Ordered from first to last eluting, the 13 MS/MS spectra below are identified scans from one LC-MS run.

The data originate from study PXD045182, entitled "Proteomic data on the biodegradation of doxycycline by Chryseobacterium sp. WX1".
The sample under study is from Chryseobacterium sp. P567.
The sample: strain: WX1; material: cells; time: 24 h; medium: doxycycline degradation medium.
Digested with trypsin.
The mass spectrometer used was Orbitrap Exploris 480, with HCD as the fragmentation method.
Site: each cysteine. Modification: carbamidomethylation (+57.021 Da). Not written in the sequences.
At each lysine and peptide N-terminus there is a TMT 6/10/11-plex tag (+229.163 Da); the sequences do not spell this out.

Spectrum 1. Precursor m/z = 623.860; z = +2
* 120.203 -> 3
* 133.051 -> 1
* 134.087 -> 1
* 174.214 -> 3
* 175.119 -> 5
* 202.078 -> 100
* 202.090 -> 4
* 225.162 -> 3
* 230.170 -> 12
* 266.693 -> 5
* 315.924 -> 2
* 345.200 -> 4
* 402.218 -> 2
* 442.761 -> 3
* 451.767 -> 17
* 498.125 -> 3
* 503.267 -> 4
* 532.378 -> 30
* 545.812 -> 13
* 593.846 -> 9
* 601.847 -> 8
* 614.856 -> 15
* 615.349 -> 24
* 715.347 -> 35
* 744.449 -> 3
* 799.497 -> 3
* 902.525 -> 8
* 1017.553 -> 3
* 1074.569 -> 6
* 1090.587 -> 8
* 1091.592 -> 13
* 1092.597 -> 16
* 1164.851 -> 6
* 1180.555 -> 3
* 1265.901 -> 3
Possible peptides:
#1 DGTPDKR, probability 0.95
Monoisotopic mass: 1245.7083 Da
Share of listed intensity explained: 42%
Cleavages seen: 5 of 6
Order not shown by the fragments: P4-D5
Ions assigned: 175.12 is y1 | 230.17 is whole tag | 345.20 is b1 | 402.22 is b2 | 442.76 is y6-H2O++ | 451.77 is y6++ | 503.27 is b3 | 532.38 is y2 | 614.86 is parent-H2O++ | 615.35 is parent-NH3++ | 715.35 is b5 | 902.53 is y6

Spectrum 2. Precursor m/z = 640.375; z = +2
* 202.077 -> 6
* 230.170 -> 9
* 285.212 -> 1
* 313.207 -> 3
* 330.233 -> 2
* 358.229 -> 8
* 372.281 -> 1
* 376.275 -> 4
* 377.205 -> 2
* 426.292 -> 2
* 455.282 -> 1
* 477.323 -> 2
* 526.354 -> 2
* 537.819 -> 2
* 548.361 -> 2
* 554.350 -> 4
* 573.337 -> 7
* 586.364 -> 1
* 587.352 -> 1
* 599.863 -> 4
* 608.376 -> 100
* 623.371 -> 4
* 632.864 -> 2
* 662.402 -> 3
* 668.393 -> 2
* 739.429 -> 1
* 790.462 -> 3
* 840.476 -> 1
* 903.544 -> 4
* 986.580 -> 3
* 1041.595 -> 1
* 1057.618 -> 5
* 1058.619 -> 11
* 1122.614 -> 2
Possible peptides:
#1 M[Oxidation]LQNATK, probability 0.90
Monoisotopic mass: 1278.7372 Da
Share of listed intensity explained: 67%
Cleavages seen: 6 of 6
Order not shown by the fragments: none
Ions assigned: 230.17 is whole tag | 376.28 is y1 | 377.21 is b1 | 426.29 is b2-CH4SO | 477.32 is y2 | 548.36 is y3 | 554.35 is b3-CH4SO | 608.38 is parent-CH4SO++ | 662.40 is y4 | 668.39 is b4-CH4SO | 739.43 is b5-CH4SO | 790.46 is y5 | 840.48 is b6-CH4SO | 903.54 is y6

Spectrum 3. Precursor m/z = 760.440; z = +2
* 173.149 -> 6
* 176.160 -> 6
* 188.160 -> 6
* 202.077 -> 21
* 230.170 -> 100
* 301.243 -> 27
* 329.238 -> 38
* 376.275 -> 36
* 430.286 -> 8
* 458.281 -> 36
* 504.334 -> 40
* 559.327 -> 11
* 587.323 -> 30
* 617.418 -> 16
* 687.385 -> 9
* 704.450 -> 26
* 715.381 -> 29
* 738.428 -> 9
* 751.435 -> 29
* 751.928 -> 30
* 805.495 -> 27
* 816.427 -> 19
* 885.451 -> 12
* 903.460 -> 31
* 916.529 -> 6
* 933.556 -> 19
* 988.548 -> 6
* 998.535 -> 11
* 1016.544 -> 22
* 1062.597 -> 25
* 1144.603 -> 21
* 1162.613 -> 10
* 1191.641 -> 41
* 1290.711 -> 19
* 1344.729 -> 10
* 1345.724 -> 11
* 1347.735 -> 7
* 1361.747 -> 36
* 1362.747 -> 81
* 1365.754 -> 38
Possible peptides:
#1 VEEQTSIQK, probability 0.99
Monoisotopic mass: 1518.8659 Da
Share of listed intensity explained: 73%
Cleavages seen: 8 of 8
Order not shown by the fragments: none
Ions assigned: 230.17 is whole tag | 301.24 is a1 | 329.24 is b1 | 376.28 is y1 | 430.29 is a2 | 458.28 is b2 | 504.33 is y2 | 559.33 is a3 | 587.32 is b3 | 617.42 is y3 | 687.39 is a4 | 704.45 is y4 | 715.38 is b4 | 751.44 is parent-H2O++ | 751.93 is parent-NH3++ | 805.50 is y5 | 816.43 is b5 | 885.45 is b6-H2O | 903.46 is b6 | 916.53 is y6-NH3 | 933.56 is y6 | 988.55 is a7 | 998.54 is b7-H2O | 1016.54 is b7 | 1062.60 is y7 | 1144.60 is b8 | 1191.64 is y8

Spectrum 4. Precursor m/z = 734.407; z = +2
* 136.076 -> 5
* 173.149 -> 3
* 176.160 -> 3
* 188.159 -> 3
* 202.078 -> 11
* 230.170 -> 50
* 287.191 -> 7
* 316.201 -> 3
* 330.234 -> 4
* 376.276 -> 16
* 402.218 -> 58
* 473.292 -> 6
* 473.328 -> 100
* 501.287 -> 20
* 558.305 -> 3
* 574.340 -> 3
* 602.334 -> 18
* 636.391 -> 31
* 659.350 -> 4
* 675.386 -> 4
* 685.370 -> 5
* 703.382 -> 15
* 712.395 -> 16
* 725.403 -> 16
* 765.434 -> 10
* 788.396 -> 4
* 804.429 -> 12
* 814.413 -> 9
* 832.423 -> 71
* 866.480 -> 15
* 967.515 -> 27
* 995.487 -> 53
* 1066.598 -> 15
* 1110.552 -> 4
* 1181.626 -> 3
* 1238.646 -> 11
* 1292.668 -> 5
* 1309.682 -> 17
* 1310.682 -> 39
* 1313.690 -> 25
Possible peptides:
#1 GDVTTEYPK, probability 0.99
Monoisotopic mass: 1466.8023 Da
Share of listed intensity explained: 75%
Cleavages seen: 8 of 8
Order not shown by the fragments: none
Ions assigned: 136.08 is immonium Y | 230.17 is whole tag | 287.19 is b1 | 376.28 is y1 | 402.22 is b2 | 473.29 is a3 | 473.33 is y2 | 501.29 is b3 | 574.34 is a4 | 602.33 is b4 | 636.39 is y3 | 675.39 is a5 | 685.37 is b5-H2O | 703.38 is b5 | 725.40 is parent-H2O++ | 765.43 is y4 | 804.43 is a6 | 814.41 is b6-H2O | 832.42 is b6 | 866.48 is y5 | 995.49 is b7 | 1066.60 is y7 | 1181.63 is y8

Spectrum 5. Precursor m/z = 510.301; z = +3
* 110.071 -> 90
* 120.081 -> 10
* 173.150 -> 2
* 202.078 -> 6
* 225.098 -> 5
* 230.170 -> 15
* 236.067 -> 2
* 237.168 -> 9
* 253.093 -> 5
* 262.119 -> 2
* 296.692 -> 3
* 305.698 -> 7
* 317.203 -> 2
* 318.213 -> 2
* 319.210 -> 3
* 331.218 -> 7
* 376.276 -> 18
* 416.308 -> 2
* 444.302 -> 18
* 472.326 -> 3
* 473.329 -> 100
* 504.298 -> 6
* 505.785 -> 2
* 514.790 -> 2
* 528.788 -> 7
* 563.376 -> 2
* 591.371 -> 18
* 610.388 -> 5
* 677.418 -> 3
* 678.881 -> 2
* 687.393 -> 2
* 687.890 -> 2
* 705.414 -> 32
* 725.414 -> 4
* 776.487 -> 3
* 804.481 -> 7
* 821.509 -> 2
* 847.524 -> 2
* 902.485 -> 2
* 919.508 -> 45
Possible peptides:
#1 TLFNVDHPK, probability 0.99
Monoisotopic mass: 1527.8815 Da
Share of listed intensity explained: 92%
Cleavages seen: 8 of 8
Order not shown by the fragments: none
Ions assigned: 110.07 is immonium H | 120.08 is immonium F | 225.10 is internal-DH-CO | 230.17 is whole tag | 237.17 is y2++ | 253.09 is internal-DH | 262.12 is internal-FN | 305.70 is y3++ | 331.22 is b1 | 376.28 is y1 | 416.31 is a2 | 444.30 is b2 | 473.33 is y2 | 504.30 is parent-H2O+++ | 528.79 is b7++ | 563.38 is a3 | 591.37 is b3 | 610.39 is y3 | 677.42 is a4 | 705.41 is b4 | 725.41 is y4 | 776.49 is a5 | 804.48 is b5 | 902.49 is b6-NH3 | 919.51 is b6

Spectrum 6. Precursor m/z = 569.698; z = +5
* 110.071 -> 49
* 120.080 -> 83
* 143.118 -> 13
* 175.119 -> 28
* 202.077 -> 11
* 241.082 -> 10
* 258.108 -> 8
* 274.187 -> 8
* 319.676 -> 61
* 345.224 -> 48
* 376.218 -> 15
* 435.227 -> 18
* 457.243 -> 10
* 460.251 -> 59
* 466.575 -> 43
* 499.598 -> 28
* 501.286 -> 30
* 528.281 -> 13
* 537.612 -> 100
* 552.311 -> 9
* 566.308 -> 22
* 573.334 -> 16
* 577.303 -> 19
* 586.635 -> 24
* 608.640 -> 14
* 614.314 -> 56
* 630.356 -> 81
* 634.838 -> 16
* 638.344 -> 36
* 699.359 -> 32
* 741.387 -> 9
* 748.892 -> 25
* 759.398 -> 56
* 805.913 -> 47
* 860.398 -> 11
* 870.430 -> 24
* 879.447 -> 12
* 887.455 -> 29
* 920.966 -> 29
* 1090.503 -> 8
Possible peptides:
#1 AAEHIGSVHHEVNFTVQEGLDAVR, probability 0.99
Monoisotopic mass: 2843.4517 Da
Share of listed intensity explained: 86%
Cleavages seen: 17 of 23
Order not shown by the fragments: A1-E3, G6-H9, T15-V16
Ions assigned: 110.07 is immonium H | 120.08 is immonium F | 175.12 is y1 | 258.11 is internal-QE | 274.19 is y2 | 319.68 is b4++ | 345.22 is y3 | 376.22 is b5++ | 435.23 is y8-H2O++ | 460.25 is y4 | 466.58 is b11+++ | 499.60 is b12+++ | 501.29 is b3 | 537.61 is b13+++ | 566.31 is b9++ | 573.33 is y5 | 586.64 is b14+++ | 630.36 is y6 | 634.84 is b10++ | 638.34 is b4 | 699.36 is b11++ | 741.39 is y7-H2O | 748.89 is b12++ | 759.40 is y7 | 805.91 is b13++ | 870.43 is y8-NH3 | 879.45 is b14++ | 887.46 is y8 | 920.97 is b15-H2O++

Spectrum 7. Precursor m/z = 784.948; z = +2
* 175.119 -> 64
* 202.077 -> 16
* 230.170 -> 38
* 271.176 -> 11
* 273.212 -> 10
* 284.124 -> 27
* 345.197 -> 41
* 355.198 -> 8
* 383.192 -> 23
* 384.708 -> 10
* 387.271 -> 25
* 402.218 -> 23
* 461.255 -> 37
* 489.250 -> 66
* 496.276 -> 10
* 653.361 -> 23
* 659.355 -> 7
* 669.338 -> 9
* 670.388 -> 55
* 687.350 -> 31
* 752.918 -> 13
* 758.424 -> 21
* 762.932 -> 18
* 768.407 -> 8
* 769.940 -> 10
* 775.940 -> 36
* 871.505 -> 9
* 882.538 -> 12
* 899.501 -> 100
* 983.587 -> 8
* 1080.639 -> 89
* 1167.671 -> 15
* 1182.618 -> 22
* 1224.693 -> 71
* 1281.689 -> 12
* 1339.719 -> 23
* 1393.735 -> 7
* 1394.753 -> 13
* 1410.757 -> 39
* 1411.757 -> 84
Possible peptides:
#1 DGSPTVLPGEVIR, probability 0.99
Monoisotopic mass: 1567.8773 Da
Share of listed intensity explained: 76%
Cleavages seen: 9 of 12
Order not shown by the fragments: V6-L7, P8-E10
Ions assigned: 175.12 is y1 | 230.17 is whole tag | 271.18 is y2-NH3 | 284.12 is internal-PGE | 345.20 is b1 | 383.19 is internal-PGEV | 387.27 is y3 | 402.22 is b2 | 461.26 is a3 | 489.25 is b3 | 496.28 is internal-PGEVI | 653.36 is y6-NH3 | 659.36 is a5 | 669.34 is b5-H2O | 670.39 is y6 | 687.35 is b5 | 768.41 is b6-H2O | 775.94 is parent-H2O++ | 871.51 is a7 | 882.54 is y8 | 899.50 is b7 | 983.59 is y9 | 1080.64 is y10 | 1167.67 is y11 | 1182.62 is b10 | 1224.69 is y12 | 1281.69 is b11

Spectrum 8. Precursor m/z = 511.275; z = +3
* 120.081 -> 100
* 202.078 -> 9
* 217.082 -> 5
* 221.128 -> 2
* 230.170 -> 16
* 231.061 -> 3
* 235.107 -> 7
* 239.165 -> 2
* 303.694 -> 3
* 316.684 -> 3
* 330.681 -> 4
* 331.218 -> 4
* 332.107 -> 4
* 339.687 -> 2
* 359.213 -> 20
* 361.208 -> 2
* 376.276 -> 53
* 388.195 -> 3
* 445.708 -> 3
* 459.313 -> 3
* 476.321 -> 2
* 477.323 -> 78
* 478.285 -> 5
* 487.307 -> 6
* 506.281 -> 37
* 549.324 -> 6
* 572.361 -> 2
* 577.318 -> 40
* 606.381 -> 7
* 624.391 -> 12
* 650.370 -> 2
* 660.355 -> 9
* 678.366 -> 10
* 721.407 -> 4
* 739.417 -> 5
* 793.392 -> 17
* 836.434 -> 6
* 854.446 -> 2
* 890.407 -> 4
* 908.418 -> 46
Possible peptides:
#1 EFATDDFTK, probability 0.99
Monoisotopic mass: 1530.7972 Da
Share of listed intensity explained: 92%
Cleavages seen: 8 of 8
Order not shown by the fragments: none
Ions assigned: 120.08 is immonium F | 217.08 is internal-TD | 230.17 is whole tag | 231.06 is internal-DD | 239.17 is y2++ | 303.69 is y3-H2O++ | 331.22 is a1 | 332.11 is internal-TDD | 359.21 is b1 | 361.21 is y4-H2O++ | 376.28 is y1 | 459.31 is y2-H2O | 477.32 is y2 | 478.29 is a2 | 506.28 is b2 | 549.32 is a3 | 577.32 is b3 | 606.38 is y3-H2O | 624.39 is y3 | 650.37 is a4 | 660.36 is b4-H2O | 678.37 is b4 | 721.41 is y4-H2O | 739.42 is y4 | 793.39 is b5 | 836.43 is y5-H2O | 854.45 is y5 | 890.41 is b6-H2O | 908.42 is b6

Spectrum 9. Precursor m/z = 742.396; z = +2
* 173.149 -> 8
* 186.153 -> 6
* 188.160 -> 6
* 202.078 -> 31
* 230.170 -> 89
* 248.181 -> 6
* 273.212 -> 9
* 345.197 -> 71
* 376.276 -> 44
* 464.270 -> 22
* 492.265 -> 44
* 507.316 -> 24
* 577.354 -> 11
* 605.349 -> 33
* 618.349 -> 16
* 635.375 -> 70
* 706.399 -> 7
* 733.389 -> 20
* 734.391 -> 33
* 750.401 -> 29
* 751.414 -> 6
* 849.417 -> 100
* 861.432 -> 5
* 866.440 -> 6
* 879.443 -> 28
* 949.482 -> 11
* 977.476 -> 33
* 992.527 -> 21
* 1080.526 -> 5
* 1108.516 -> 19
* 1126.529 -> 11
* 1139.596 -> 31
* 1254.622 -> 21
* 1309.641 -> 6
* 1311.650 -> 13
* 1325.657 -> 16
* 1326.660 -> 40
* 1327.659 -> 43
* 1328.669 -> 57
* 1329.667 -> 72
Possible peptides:
#1 DFLEDQMK, probability 0.99
Monoisotopic mass: 1482.7794 Da
Share of listed intensity explained: 68%
Cleavages seen: 7 of 7
Order not shown by the fragments: none
Ions assigned: 230.17 is whole tag | 345.20 is b1 | 376.28 is y1 | 464.27 is a2 | 492.27 is b2 | 507.32 is y2 | 577.35 is a3 | 605.35 is b3 | 618.35 is y3-NH3 | 635.38 is y3 | 706.40 is a4 | 733.39 is parent-H2O++ | 734.39 is b4 | 750.40 is y4 | 849.42 is b5 | 861.43 is y5-H2O | 879.44 is y5 | 949.48 is a6 | 977.48 is b6 | 992.53 is y6 | 1080.53 is a7 | 1108.52 is b7 | 1139.60 is y7

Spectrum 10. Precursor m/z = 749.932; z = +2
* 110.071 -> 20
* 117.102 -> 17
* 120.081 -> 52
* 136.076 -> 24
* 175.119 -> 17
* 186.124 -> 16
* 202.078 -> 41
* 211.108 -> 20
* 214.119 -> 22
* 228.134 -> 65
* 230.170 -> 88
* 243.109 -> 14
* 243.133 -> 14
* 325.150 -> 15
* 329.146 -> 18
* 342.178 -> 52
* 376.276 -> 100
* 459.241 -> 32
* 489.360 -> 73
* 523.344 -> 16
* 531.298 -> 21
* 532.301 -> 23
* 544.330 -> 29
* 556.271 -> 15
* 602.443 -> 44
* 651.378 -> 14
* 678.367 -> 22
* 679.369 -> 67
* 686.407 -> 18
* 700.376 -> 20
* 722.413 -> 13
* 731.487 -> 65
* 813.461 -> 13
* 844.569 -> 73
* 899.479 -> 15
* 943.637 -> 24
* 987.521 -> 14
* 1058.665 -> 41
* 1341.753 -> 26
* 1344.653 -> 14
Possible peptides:
#1 NDIQLYFK, probability 0.90
Monoisotopic mass: 1497.8597 Da
Share of listed intensity explained: 31%
Cleavages seen: 5 of 7
Order not shown by the fragments: N1-D2, I3-Q4
Ions assigned: 120.08 is immonium F | 136.08 is immonium Y | 230.17 is whole tag | 376.28 is y1 | 459.24 is b2 | 523.34 is y2 | 544.33 is a3 | 686.41 is y3 | 700.38 is b4 | 813.46 is b5

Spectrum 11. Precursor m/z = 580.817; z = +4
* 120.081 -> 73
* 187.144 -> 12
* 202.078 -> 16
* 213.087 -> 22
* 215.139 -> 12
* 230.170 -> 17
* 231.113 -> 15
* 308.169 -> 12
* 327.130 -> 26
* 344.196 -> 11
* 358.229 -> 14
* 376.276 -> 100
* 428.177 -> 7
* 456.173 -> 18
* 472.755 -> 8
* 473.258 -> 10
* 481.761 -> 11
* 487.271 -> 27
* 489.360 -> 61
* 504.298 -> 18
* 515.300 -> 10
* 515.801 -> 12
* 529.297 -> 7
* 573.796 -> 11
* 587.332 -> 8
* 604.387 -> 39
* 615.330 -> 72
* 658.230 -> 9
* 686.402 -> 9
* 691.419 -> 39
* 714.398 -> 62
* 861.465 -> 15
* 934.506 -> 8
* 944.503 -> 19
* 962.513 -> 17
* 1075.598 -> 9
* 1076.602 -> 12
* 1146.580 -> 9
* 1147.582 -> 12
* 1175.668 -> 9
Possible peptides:
#1 QEQVFTLVPDNESDLK, probability 0.99
Monoisotopic mass: 2319.2364 Da
Share of listed intensity explained: 82%
Cleavages seen: 13 of 15
Order not shown by the fragments: P9-D10, N11-E12
Ions assigned: 120.08 is immonium F | 187.14 is internal-TL-CO | 213.09 is internal-PD | 215.14 is internal-TL | 230.17 is whole tag | 327.13 is internal-PDN | 358.23 is b1 | 376.28 is y1 | 456.17 is internal-PDNE | 487.27 is b2 | 489.36 is y2 | 573.80 is y8++ | 587.33 is a3 | 604.39 is y3 | 615.33 is b3 | 658.23 is internal-PDNESD | 686.40 is a4 | 691.42 is y4 | 714.40 is b4 | 861.47 is b5 | 934.51 is y6 | 944.50 is b6-H2O | 962.51 is b6 | 1075.60 is b7 | 1146.58 is y8 | 1147.58 is y8 13C

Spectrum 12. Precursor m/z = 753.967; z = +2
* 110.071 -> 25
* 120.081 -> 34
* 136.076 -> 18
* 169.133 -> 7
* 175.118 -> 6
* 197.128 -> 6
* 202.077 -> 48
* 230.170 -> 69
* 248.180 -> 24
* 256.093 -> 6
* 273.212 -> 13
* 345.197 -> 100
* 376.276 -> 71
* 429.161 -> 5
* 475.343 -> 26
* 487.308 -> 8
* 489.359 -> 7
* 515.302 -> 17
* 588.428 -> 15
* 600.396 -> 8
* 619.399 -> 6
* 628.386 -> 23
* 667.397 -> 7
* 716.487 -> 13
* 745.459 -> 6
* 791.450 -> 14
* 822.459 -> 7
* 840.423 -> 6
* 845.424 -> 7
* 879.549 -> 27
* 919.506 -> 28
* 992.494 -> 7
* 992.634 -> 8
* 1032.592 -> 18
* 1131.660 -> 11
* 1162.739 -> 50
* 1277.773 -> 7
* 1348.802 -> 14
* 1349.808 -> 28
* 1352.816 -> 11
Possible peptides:
#1 DGLIYQIVK, probability 0.99
Monoisotopic mass: 1505.9223 Da
Share of listed intensity explained: 65%
Cleavages seen: 7 of 8
Order not shown by the fragments: G2-L3
Ions assigned: 136.08 is immonium Y | 230.17 is whole tag | 345.20 is b1 | 376.28 is y1 | 475.34 is y2 | 487.31 is a3 | 515.30 is b3 | 588.43 is y3 | 600.40 is a4 | 628.39 is b4 | 716.49 is y4 | 745.46 is parent-NH3++ | 791.45 is b5 | 879.55 is y5 | 919.51 is b6 | 992.63 is y6 | 1032.59 is b7 | 1131.66 is b8 | 1162.74 is y8

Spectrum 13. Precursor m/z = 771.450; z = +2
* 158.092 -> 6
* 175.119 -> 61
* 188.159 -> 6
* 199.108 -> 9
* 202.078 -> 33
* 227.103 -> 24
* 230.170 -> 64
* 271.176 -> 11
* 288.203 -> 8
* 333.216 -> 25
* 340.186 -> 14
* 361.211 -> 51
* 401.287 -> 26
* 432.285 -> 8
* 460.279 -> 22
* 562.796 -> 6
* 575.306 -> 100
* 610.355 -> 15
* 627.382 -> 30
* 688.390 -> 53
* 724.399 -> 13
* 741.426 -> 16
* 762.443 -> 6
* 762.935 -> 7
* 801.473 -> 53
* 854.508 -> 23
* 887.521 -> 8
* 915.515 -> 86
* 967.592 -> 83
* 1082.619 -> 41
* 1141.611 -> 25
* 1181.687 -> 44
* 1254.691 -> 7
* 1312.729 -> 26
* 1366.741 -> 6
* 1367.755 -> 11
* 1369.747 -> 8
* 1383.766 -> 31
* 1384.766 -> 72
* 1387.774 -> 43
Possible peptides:
#1 MVDLLNPEILR, probability 0.99
Monoisotopic mass: 1540.8850 Da
Share of listed intensity explained: 79%
Cleavages seen: 9 of 10
Order not shown by the fragments: P7-E8
Ions assigned: 158.09 is y1-NH3 | 175.12 is y1 | 199.11 is internal-PE-CO | 227.10 is internal-PE | 230.17 is whole tag | 271.18 is y2-NH3 | 288.20 is y2 | 333.22 is a1 | 340.19 is internal-PEI | 361.21 is b1 | 401.29 is y3 | 432.29 is a2 | 460.28 is b2 | 575.31 is b3 | 610.36 is y5-NH3 | 627.38 is y5 | 688.39 is b4 | 724.40 is y6-NH3 | 741.43 is y6 | 762.44 is parent-H2O++ | 762.94 is parent-NH3++ | 801.47 is b5 | 854.51 is y7 | 887.52 is a6 | 915.52 is b6 | 967.59 is y8 | 1082.62 is y9 | 1141.61 is b8 | 1181.69 is y10 | 1254.69 is b9